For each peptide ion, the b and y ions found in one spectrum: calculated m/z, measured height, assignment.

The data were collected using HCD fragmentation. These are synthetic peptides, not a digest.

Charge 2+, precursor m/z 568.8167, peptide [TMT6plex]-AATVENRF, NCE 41
473.292   999 <b3>
701.403   669 <b5>
572.361   639 <b4>
436.230   519 <y3>
301.207   310 <b1>
372.244   310 <b2>
815.446   300 <b6>
836.426   260 <y7>
486.277   100 <b7(2+)>
166.086   80 <y1>
322.187   80 <y2>
765.389   80 <y6>
664.341   70 <y5>
565.273   50 <y4>

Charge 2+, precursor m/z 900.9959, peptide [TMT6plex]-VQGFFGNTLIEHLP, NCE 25
843.464   999 <b13(2+)>
786.922   699 <b12(2+)>
1435.778   120 <b11>
1306.736   50 <b10>
366.214   40 <y3>
1193.652   30 <b9>
329.239   20 <b1>
495.256   20 <y4>
1080.568   20 <b8>

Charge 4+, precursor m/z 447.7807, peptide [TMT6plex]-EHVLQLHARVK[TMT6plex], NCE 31
496.272   999 <b2>
597.388   999 <y8(2+)>
540.846   929 <y7(2+)>
476.816   400 <y6(2+)>
248.639   280 <b2(2+)>
420.274   250 <y5(2+)>
595.340   240 <b3>
298.174   190 <b3(2+)>
359.213   160 <b1>
646.922   120 <y9(2+)>
418.745   100 <b5(2+)>
376.276   70 <y1>
708.424   70 <b4>
351.745   60 <y4(2+)>
354.716   60 <b4(2+)>
398.594   50 <y8(3+)>
431.617   30 <y9(3+)>
475.344   30 <y2>
280.519   20 <y5(3+)>
438.593   20 <b9(3+)>
836.483   20 <b5>
316.226   10 <y3(2+)>
318.213   10 <y6(3+)>
839.541   10 <y5>
949.567   10 <b6>

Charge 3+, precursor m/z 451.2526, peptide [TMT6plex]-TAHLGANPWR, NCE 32
700.353   999 <y6>
402.255   769 <b2>
539.314   769 <b3>
270.161   679 <b3(2+)>
355.213   290 <b5(2+)>
458.251   290 <y3>
813.437   270 <y7>
643.331   180 <y5>
572.294   170 <y4>
175.119   140 <y1>
447.753   140 <b7(2+)>
326.703   90 <b4(2+)>
390.732   90 <b6(2+)>
331.218   70 <b1>
229.629   40 <y3(2+)>
361.198   30 <y2>
496.280   30 <b8(2+)>
407.222   20 <y7(2+)>
475.751   20 <y8(2+)>
652.398   20 <b4>
894.500   20 <b7>
709.419   10 <b5>

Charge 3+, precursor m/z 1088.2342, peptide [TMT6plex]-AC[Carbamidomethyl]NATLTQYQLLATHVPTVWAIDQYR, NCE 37
1248.637   999 <y10>
747.366   559 <b5>
1249.657   500 <b20(2+)>
860.450   460 <b6>
466.241   430 <y3>
961.497   290 <b7>
1089.556   290 <b8>
1347.706   170 <y11>
646.318   160 <b4>
1252.619   150 <b9>
175.119   140 <y1>
338.182   110 <y2>
1380.678   110 <b10>
951.468   100 <y7>
1484.765   100 <y12>
1056.559   90 <b17(2+)>
575.281   80 <b3>
1493.762   70 <b11>
301.207   60 <b1>
581.268   60 <y4>
765.389   60 <y6>
1008.033   60 <b16(2+)>
1151.584   60 <y9>
958.499   50 <b15(2+)>
1585.812   50 <y13>
1656.849   50 <y14>
1050.537   40 <y8>

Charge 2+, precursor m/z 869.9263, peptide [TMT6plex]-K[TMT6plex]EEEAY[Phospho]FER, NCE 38
175.119   999 <y1>
587.428   280 <b1>
644.815   280 <b6(2+)>
765.297   260 <y5>
523.300   220 <b5(2+)>
782.870   200 <b8(2+)>
716.471   180 <b2>
974.556   180 <b4>
487.782   150 <b4(2+)>
845.513   150 <b3>
1564.734   150 <b8>
304.162   110 <y2>
718.349   110 <b7(2+)>
451.230   80 <y3>
894.339   70 <y6>
1023.382   70 <y7>
1045.593   70 <b5>
1152.425   70 <y8>
694.260   50 <y4>
1288.623   30 <b6>
1435.691   30 <b7>

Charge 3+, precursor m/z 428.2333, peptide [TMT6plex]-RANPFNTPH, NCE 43
156.077   999 <y1>
465.261   925 <b6(2+)>
286.179   789 <b3(2+)>
334.706   715 <b4(2+)>
408.240   641 <b5(2+)>
253.130   263 <y2>
571.351   231 <b3>
929.515   116 <b6>
815.473   95 <b5>
668.404   84 <b4>
193.639   74 <b1(2+)>
386.271   63 <b1>
457.308   63 <b2>
229.158   42 <b2(2+)>

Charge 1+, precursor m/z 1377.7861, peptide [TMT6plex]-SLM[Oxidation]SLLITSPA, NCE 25
1003.606   999 <b7>
1191.686   719 <b9>
890.522   589 <b6>
1104.654   589 <b8>
777.438   290 <b5>
577.322   60 <b3>
664.354   50 <b4>
430.286   40 <b2>

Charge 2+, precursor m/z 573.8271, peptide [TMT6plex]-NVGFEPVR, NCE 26
776.414   999 <b5>
371.240   769 <y3>
175.119   450 <y1>
972.535   320 <b7>
704.373   190 <y6>
344.213   170 <b1>
647.371   150 <b4>
443.282   140 <b2>
803.441   120 <y7>
500.303   80 <b3>
873.467   30 <b6>

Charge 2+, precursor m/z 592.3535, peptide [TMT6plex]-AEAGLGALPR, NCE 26
912.535   999 <b8>
799.451   669 <b7>
754.457   539 <y8>
430.250   490 <b2>
883.500   330 <y9>
301.207   310 <b1>
272.172   270 <y2>
175.119   240 <y1>
728.414   240 <b6>
683.420   210 <y7>
501.287   200 <b3>
671.393   160 <b5>
513.314   130 <y5>
558.308   110 <b4>
1009.588   90 <b9>
626.398   60 <y6>
385.256   50 <y3>

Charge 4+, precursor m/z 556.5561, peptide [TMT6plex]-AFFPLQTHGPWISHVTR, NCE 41
595.344   999 <b3>
448.276   739 <b2>
599.326   370 <y5>
1052.564   290 <y9>
301.207   270 <b1>
375.235   260 <y3>
175.119   190 <y1>
995.542   190 <y8>
512.294   170 <y4>
805.481   160 <b5>
712.410   140 <y6>
276.167   120 <y2>
256.651   90 <y4(2+)>
614.837   80 <b9(2+)>
898.489   60 <y7>
933.540   60 <b6>
692.397   50 <b4>
1034.587   50 <b7>
300.167   40 <y5(2+)>

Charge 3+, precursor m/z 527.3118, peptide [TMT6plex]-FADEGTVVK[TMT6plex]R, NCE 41
563.303   999 <b3>
175.119   704 <y1>
509.316   666 <y7(2+)>
444.795   333 <y6(2+)>
749.367   320 <b5>
850.414   295 <b6>
377.239   256 <b1>
692.345   243 <b4>
448.276   192 <b2>
602.348   179 <y9(2+)>
949.483   141 <b7>
1048.551   115 <b8>
1203.689   90 <y9>
532.377   77 <y2>
566.830   77 <y8(2+)>
631.445   77 <y3>
888.583   77 <y6>
1017.625   77 <y7>
316.226   51 <y3(2+)>
730.514   51 <y4>
266.692   38 <y2(2+)>
365.760   38 <y4(2+)>
416.284   38 <y5(2+)>
1132.652   38 <y8>
831.561   26 <y5>

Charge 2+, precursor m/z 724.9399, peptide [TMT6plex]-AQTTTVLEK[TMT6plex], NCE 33
376.276   999 <y1>
1073.604   619 <b8>
301.207   579 <b1>
618.402   549 <y3>
429.266   519 <b2>
831.477   509 <b6>
1020.614   480 <y7>
505.318   460 <y2>
1148.672   450 <y8>
944.561   370 <b7>
717.471   350 <y4>
732.409   340 <b5>
818.518   250 <y5>
530.314   140 <b3>
631.361   90 <b4>

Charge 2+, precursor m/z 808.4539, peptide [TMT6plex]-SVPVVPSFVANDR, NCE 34
416.271   999 <b2>
1200.637   949 <y11>
317.202   679 <b1>
711.460   430 <b5>
905.448   380 <y8>
175.119   320 <y1>
612.392   250 <b4>
1004.516   80 <y9>
1299.706   80 <y12>
1103.584   40 <y10>
1441.789   40 <b12>
475.226   30 <y4>
513.323   30 <b3>
1042.613   30 <b8>
290.146   20 <y2>
404.189   20 <y3>
574.294   20 <y5>
600.822   20 <y11(2+)>
895.545   20 <b7>
1141.682   20 <b9>
1212.719   20 <b10>
453.227   10 <y8(2+)>
721.363   10 <y6>